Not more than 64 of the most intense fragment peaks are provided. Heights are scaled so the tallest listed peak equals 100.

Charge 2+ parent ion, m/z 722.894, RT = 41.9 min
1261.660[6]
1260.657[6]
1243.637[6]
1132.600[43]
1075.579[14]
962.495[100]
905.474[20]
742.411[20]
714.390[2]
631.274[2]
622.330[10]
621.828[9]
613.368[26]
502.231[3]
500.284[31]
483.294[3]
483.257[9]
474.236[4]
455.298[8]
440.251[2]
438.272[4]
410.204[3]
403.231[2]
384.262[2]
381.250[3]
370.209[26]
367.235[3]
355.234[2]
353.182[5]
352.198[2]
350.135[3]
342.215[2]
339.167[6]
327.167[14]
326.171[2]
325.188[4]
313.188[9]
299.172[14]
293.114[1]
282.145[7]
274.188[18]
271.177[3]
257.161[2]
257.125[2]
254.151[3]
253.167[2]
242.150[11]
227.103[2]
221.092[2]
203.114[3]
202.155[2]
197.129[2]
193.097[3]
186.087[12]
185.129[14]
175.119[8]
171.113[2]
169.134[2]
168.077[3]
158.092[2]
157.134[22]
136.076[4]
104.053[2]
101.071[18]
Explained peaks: 101.071 = immonium Q; 136.076 = immonium Y; 157.134 = a2; 158.092 = y1-NH3; 171.113 = int(GI); 175.119 = y1; 185.129 = b2; 186.087 = int(QG); 193.097 = int(GY-CO); 221.092 = int(GY); 227.103 = int(PE); 242.150 = int(LQ); 257.161 = y2-NH3; 274.188 = y2; 293.114 = int(YE); 299.172 = int(LQG); 313.188 = b3; 326.171 = int(PEV); 342.215 = a4; 350.135 = int(GYE); 352.198 = b4-H2O; 353.182 = b4-NH3; 370.209 = b4; 403.231 = y3; 455.298 = a5; 483.257 = y4-NH3; 483.294 = b5; 500.284 = y4; 613.368 = y5; 621.828 = y11-H2O++; 622.330 = y11-H2O++ iso1; 742.411 = y6; 905.474 = y7; 962.495 = y8; 1075.579 = y9; 1132.600 = y10; 1243.637 = y11-NH3; 1260.657 = y11; 1261.660 = y11 iso1
Putative peptide: ALQGIGYELPEVR
Est. probability: 99%
Modified residues: none; Chemical formula: C65H105N17O20; Monoisotopic mass: 1443.7722 Da; Share of listed intensity explained: 86%; Bond coverage: 11 of 12; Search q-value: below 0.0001; Measured neutral mass: 1443.773 Da

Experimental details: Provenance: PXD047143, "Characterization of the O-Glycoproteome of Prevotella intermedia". The sample originates from Prevotella intermedia ATCC 25611 = DSM 20706. Conditions of this sample: strain: ATCC 25611. Proteolysis was carried out with trypsin. Instrument = Orbitrap Fusion Lumos.